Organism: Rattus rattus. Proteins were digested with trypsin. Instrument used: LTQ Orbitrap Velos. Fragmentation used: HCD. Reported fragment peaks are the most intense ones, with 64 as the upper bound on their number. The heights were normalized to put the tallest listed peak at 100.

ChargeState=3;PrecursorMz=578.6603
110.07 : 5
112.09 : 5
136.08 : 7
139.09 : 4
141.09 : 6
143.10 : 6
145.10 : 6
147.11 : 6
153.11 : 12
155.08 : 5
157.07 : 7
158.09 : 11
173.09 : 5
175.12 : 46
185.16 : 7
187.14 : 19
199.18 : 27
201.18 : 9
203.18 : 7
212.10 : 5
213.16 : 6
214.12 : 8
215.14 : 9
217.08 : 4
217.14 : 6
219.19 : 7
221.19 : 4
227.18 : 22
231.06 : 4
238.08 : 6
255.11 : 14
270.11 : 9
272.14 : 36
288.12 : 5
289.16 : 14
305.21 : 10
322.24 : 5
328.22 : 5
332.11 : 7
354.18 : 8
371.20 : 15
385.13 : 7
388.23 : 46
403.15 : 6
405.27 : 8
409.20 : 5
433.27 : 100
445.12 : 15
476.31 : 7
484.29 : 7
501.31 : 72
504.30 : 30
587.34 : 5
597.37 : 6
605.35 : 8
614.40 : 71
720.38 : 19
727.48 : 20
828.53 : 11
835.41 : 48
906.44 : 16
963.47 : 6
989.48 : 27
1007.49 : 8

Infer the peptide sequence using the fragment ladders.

The precursor sits at m/z 578.6603 with charge 3+, so the neutral mass is 1732.959 Da.

From the C-terminus, the y series, with water plus one proton (19.018) as its origin:
y1 175.12: +156.10 = R
y2 289.16: +114.04 = N
y3 388.23: +99.07 = V
y4 501.31: +113.08 = L/I
y5 614.40: +113.09 = L/I
y6 727.48: +113.08 = L/I
y7 828.53: +101.05 = T
Whole peptide (MH+) minus the last y ion: 905.44 = a gap, not read here

Start at 1.007 (a proton) and follow the b series from the N-terminus:
b1 433.27: +432.26 = Q with the terminal +304.21
b2 504.30: +71.03 = A
b3 605.35: +101.05 = T
b4 720.38: +115.03 = D
b5 835.41: +115.03 = D
b6 906.44: +71.03 = A
b7 1007.49: +101.05 = T

Match: [iTRAQ8plex]-QATDDATLLIVNR, calculated mass 1732.963 Da. Note that the steps do not separate L from I.

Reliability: very high, 99%
Explained peaks: 112.09 R-NH3 immonium, 155.08 internal AT-H2O, 158.09 y1-NH3, 173.09 internal AT, 175.12 y1, 185.16 internal IV-CO, 187.14 internal TL-CO, 199.18 internal LL-CO, 213.16 internal IV, 214.12 internal VN, 215.14 internal TL, 217.08 internal TD, 227.18 internal LL, 231.06 internal DD, 270.11 internal ATD-H2O, 272.14 y2-NH3, 288.12 internal ATD, 289.16 y2, 305.21 tag ion, 328.22 internal TLL, 332.11 internal TDD, 371.20 y3-NH3, 388.23 y3, 403.15 internal ATDD, 405.27 a1, 433.27 b1, 476.31 a2, 484.29 y4-NH3, 501.31 y4, 504.30 b2, 587.34 b3-H2O, 597.37 y5-NH3, 605.35 b3, 614.40 y5, 720.38 b4, 727.48 y6, 828.53 y7, 835.41 b5, 906.44 b6, 989.48 b7-H2O, 1007.49 b7